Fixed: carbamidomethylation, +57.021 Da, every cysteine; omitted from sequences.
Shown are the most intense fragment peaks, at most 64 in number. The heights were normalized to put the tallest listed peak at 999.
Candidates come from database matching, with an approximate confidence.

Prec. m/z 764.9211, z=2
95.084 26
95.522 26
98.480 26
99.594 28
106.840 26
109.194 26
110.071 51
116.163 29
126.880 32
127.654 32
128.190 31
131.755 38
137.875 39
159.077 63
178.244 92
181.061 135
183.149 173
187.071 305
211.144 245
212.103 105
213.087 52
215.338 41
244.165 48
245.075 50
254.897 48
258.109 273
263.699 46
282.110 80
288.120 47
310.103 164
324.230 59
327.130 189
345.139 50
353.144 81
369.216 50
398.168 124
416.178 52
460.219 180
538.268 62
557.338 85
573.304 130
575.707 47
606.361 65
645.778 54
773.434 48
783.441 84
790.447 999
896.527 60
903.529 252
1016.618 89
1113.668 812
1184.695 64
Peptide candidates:
1. GEASAPIIPSFQIAK, 99%
Modified residues: none; Calculated mass: 1527.8297 Da; Intensity explained: 72%; Backbone bonds with an ion: 8 of 14; Neutral mass: 1527.828 Da; Residues the ladder does not order: G1-E2, P9-S10, F11-K15
Fragment assignments: 790.45 y7, 1113.67 y10, 187.07 b2, 258.11 b3, 903.53 y8, 211.14 PI internal, 327.13 b4-H2O, 460.22 PSFQ internal, 183.15 PI-CO internal, 573.30 PSFQI internal, 398.17 b5-H2O, 1016.62 y9, 557.34 y10^2, 606.36 y5, 1184.70 y11, 159.08 a2, 324.23 PII internal, 416.18 b5, 345.14 b4, 369.22 SAPI internal, 288.12 EAS internal

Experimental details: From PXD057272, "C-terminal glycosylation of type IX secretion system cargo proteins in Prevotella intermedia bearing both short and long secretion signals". The specimen is from Prevotella intermedia ATCC 25611 = DSM 20706. Sample conditions: strain: ATCC 25611; medium: brain-heart infusion and tryptic soy broth with hemin, vitamin K and cysteine; time: 24 h growth. Digestion enzyme: trypsin. The spectra were recorded on Orbitrap Fusion Lumos.